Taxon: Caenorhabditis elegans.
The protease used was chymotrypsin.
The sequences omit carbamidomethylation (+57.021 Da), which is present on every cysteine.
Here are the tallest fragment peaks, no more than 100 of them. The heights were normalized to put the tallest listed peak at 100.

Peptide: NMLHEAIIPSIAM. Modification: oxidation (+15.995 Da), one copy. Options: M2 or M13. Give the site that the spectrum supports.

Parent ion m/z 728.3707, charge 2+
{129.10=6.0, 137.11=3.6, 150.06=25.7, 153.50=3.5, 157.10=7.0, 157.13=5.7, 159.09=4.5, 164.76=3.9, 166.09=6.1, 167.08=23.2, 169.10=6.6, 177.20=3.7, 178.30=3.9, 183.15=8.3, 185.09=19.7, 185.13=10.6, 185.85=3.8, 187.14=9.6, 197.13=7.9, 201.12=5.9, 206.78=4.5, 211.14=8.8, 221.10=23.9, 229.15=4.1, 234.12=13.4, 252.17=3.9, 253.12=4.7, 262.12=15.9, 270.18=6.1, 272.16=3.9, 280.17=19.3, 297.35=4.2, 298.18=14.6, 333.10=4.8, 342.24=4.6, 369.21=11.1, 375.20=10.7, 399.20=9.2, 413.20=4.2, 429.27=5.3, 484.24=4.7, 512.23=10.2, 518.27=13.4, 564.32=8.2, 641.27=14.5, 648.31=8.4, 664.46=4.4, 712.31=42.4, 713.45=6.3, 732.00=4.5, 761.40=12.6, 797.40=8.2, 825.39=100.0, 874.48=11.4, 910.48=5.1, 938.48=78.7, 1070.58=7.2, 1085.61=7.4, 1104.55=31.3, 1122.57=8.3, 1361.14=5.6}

With the modification at M2, the peptide reads NM[Oxidation]LHEAIIPSIAM. b6 at 712.31, b7 at 825.39 and b8 at 938.48 can be explained by M2 but not by M13.

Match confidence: firm
Fragment annotation: 150.06 y1, 221.10 y2, 518.27 y5, 512.23 b4, 641.27 b5, 712.31 b6, 825.39 b7, 413.20 b7^2, 938.48 b8, 1122.57 b10, 648.31 b6-CH4SO, 761.40 b7-CH4SO, 874.48 b8-CH4SO, 1104.55 b10-H2O, 797.40 a7, 910.48 a8, 157.10 int(PS-CO), 157.13 int(AI-CO), 167.08 int(PS-H2O), 183.15 int(IP-CO), 185.09 int(PS), 185.13 int(AI), 201.12 int(SI), 211.14 int(IP), 272.16 int(SIA), 280.17 int(IPS-H2O), 298.18 int(IPS), 369.21 int(PSIA)